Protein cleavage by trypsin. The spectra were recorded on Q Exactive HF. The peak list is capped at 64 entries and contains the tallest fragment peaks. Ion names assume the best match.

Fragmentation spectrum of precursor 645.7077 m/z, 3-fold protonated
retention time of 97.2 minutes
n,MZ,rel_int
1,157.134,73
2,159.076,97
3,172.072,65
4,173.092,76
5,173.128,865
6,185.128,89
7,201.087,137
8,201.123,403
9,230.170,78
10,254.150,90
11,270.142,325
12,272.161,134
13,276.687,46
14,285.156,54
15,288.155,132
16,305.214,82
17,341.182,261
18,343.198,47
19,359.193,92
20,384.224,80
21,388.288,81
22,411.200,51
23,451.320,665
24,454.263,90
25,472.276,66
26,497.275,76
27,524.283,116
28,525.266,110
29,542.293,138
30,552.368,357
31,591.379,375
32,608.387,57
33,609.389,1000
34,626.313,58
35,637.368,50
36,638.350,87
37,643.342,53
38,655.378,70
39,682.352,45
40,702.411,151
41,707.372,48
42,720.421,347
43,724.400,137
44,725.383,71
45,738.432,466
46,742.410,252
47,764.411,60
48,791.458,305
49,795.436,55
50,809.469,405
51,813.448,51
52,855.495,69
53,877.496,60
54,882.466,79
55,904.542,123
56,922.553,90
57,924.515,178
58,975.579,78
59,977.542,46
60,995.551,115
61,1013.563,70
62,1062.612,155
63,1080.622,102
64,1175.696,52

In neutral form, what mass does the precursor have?
1934.101 Da, which is the difference m/z − 1.00728 multiplied by 3.

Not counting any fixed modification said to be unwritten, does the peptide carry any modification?
Yes. The peptide carries the following: a TMTpro tag on K17.

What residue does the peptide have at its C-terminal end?
K (lysine).

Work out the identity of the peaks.
y1 +K(tmtpro) 451.320 | y2 +T 552.368 | y2++ 276.687 | y3 +G 609.389 | y4 +E 738.432 | y5 +A 809.469 | y6 +L 922.553 | y8 +SA 1080.622 | b2 +SL 201.123 | b3 +S 288.155 | b4 +A 359.193 | b5 +L 472.276 | b7 +GN 643.342 | b8 +V 742.410 | b9 +I 855.495 | b11 +SA 1013.563 | y3-H2O 591.379 | y4-H2O 720.421 | y5-H2O 791.458 | y6-H2O 904.542 | y7-H2O 975.579 | y8-H2O 1062.612 | y9-H2O 1175.696 | b3-H2O 270.142 | b4-H2O 341.182 | b5-H2O 454.263 | b7-NH3 626.313 | b8-H2O 724.400 | b8-NH3 725.383 | b10-H2O 924.515 | b11-H2O 995.551 | a2 173.128 | int(AL-CO) 157.134 | int(SA) 159.076 | int(GN) 172.072 | int(AE-CO) 173.092 | int(AL) 185.128 | int(AE) 201.087 | int(LSA-H2O) 254.150 | int(LSA) 272.161 | int(LGN) 285.156 | int(SALA) 343.198 | int(LGNV) 384.224 | intact tag 305.214

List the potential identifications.
SLSALGNVISALAEGTK(tmtpro) (0.99)

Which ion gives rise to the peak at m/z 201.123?
That's b2 at m/z 201.123, in other words the first 2 residues (SL), charge 1+.

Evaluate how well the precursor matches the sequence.
Calculated m/z 645.7076 implies an error of +0.2 ppm.

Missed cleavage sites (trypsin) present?
No.

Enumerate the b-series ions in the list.
b2, b3, b4, b5, b7, b8, b9 and b11.